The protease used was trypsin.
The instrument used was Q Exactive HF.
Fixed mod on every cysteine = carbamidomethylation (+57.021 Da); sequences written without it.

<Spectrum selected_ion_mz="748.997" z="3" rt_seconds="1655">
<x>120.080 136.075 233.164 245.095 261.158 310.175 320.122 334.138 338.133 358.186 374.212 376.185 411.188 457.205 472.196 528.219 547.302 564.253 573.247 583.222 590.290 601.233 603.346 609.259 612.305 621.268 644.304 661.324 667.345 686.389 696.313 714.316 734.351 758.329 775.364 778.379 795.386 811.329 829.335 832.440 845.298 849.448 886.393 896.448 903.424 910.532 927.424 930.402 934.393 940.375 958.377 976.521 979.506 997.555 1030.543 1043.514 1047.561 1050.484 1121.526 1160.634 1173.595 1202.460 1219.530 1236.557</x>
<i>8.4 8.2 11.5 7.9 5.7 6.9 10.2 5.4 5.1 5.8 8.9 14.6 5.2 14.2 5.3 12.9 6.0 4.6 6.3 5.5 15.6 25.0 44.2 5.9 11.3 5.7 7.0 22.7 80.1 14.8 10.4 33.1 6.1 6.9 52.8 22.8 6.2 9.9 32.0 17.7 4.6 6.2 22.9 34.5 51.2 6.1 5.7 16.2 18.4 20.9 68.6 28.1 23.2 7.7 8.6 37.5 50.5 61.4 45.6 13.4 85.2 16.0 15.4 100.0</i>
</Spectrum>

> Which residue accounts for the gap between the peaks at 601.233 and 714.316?
The residue matching the gap of 113.083 is leucine or isoleucine (L/I), residue mass 113.084.

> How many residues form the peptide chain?
The peptide has 18 residues.

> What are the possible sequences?
YGHNEIDEPM(ox)FTQPLM(ox)YK, high, 99%

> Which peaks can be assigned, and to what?
120.080 → immonium F
136.075 → immonium Y
310.175 → y(2)
457.205 → y(3)
472.196 → b(4)
528.219 → b(9) 2+
583.222 → b(5)-H2O
601.233 → b(5)
603.346 → y(5)-CH4SO
612.305 → y(10)-CH4SO 2+
621.268 → PM(ox)FTQ internal
644.304 → y(10) 2+
667.345 → y(5)
696.313 → b(6)-H2O
714.316 → b(6)
778.379 → y(6)-NH3
795.386 → y(6)
811.329 → b(7)-H2O
829.335 → b(7)
886.393 → b(15)-NH3 2+
896.448 → y(7)
940.375 → b(8)-H2O
958.377 → b(8)
1043.514 → y(8)
1202.460 → b(10)
Probably mixed in: SSYIANTTIASIEK (2+, m/z 749.39): b(3) 338.133, y(5) 547.302, y(9) 976.521, y(10) 1047.561